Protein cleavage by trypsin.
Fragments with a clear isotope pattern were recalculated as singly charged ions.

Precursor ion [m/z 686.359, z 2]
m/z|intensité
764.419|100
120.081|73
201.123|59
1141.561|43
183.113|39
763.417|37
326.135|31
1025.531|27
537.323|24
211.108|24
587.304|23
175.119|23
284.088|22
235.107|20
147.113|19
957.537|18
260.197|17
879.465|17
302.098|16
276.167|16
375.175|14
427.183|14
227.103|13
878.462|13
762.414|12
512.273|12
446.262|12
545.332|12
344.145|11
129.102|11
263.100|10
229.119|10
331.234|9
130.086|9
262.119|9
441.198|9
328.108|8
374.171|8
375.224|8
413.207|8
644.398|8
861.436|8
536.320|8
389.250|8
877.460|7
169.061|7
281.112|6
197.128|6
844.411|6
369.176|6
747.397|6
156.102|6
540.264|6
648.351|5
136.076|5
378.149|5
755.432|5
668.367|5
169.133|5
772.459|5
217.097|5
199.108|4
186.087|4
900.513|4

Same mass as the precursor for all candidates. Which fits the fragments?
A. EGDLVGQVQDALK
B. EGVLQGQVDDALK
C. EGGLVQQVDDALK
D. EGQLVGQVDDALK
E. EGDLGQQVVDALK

Option: E; peptide: EGDLGQQVVDALK. b and y ions that find a matching peak: 6 for A, 4 for B, 4 for C, 4 for D and 10 for E.

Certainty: 0.99
Explained peaks: 284.09 b3-H2O; 147.11 y1; 957.54 y9; 260.20 y2; 302.10 b3; 446.26 y4; 545.33 y5; 129.10 y1-H2O; 331.23 y3; 130.09 y1-NH3; 644.40 y6; 169.06 b2-H2O; 755.43 y7-NH3; 772.46 y7; 900.51 y8